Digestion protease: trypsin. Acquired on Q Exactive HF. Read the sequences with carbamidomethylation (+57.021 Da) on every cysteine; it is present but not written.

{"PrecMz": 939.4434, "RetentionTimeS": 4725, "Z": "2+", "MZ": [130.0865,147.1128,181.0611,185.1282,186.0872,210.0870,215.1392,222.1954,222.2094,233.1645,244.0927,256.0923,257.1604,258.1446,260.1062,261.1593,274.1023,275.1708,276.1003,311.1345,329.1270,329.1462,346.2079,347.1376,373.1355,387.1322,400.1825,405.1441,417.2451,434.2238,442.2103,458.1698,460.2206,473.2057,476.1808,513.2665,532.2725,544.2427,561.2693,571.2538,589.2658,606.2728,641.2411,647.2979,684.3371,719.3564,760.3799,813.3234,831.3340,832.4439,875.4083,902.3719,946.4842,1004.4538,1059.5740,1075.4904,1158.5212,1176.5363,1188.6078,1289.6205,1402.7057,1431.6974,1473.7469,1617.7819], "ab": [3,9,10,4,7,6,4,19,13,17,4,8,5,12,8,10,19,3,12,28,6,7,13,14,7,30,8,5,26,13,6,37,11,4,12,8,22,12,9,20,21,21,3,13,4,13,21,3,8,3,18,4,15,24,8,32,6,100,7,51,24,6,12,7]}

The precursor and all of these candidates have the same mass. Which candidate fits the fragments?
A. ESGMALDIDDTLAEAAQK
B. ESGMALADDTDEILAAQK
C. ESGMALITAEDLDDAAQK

C, that is, ESGMALITAEDLDDAAQK.

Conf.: 99%
Identified fragments: y1-NH3 130.0865; y1 147.1128; internal AL 185.1282; internal IT 215.1392; b3-H2O 256.0923; y2-H2O 257.1604; y2-NH3 258.1446; internal GMA 260.1062; b3 274.1023; y2 275.1708; internal SGM 276.1003; y3 346.2079; internal SGMA 347.1376; internal DDAA 373.1355; b4-H2O 387.1322; b4 405.1441; y4 417.2451; b5-H2O 458.1698; b5 476.1808; y5 532.2725; a6 561.2693; b6-H2O 571.2538; b6 589.2658; y6 647.2979; b7-H2O 684.3371; y7 760.3799; y8 875.4083; y9 1004.4538; y10 1075.4904; y11-H2O 1158.5212; y11 1176.5363; y12 1289.6205; y13 1402.7057; y14 1473.7469